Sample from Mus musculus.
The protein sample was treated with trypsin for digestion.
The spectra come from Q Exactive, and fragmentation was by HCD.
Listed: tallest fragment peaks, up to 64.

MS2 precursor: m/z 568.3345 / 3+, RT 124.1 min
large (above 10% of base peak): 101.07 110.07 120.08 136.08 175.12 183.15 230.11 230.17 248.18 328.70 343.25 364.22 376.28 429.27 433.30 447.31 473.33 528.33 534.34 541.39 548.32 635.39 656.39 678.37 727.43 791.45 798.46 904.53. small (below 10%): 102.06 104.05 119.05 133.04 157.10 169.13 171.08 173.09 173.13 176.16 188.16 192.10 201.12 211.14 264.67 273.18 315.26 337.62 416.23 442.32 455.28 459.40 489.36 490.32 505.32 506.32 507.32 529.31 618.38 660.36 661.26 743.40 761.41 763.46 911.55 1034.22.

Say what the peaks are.
y1 +K[TMT6plex] at 376.28; y3 +GD at 548.32; b3 +[TMT6plex]-GAA at 429.27; b4 +V at 528.33; b5 +Q at 656.39; b6 +A at 727.43; b7 +A at 798.46; b8 +I at 911.55; immonium Q at 101.07; immonium M at 104.05; cleaved tag at 230.17

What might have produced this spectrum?
#1 [TMT6plex]-GAAVQAAILMGDK[TMT6plex] | very high
Another precursor seems to contribute: [TMT6plex]-IYGDIIYTSAK[TMT6plex], 3+, precursor 568.00. Ions: y2 at 447.31; b2 at 506.32; y3 at 534.34; y4 at 635.39; b4 at 678.37; b5 at 791.45; b6 at 904.53